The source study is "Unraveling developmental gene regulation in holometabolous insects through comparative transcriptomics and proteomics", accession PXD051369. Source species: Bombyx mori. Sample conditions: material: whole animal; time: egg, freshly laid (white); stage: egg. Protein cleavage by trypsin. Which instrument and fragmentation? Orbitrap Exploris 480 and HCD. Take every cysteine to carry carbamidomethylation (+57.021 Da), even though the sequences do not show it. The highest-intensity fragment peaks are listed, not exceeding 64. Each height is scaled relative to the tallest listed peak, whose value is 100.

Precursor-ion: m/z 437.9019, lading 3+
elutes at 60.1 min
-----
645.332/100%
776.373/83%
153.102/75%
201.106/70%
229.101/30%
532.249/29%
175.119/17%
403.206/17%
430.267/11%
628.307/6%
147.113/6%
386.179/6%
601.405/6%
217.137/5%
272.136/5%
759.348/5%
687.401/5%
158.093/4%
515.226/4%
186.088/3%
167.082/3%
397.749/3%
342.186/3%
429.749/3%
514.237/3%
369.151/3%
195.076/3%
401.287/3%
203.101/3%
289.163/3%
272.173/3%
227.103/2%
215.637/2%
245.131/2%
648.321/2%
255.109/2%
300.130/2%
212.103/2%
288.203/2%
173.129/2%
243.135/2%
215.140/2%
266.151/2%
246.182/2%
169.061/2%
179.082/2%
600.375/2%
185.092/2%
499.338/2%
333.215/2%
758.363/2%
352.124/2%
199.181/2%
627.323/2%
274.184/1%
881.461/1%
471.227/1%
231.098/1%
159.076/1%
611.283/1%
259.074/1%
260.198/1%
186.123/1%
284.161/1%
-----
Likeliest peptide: GQNPEVSGIPSVK
Estimated probability: 0.90
Molecular formula: C56H94N16O20; Monoisotopic mass: 1310.6830 Da; Mass error: +0.6 ppm; Precursor neutral mass: 1310.684 Da; Residues the ladder does not order: G1-Q2, P4-V6, G8-I9
Peak labels:
147.113	y1
158.093	a2
169.061	b2-NH3
186.088	b2
215.637	y4++
246.182	y2
272.136	a3
300.130	b3
333.215	y3
430.267	y4
600.375	y6
687.401	y7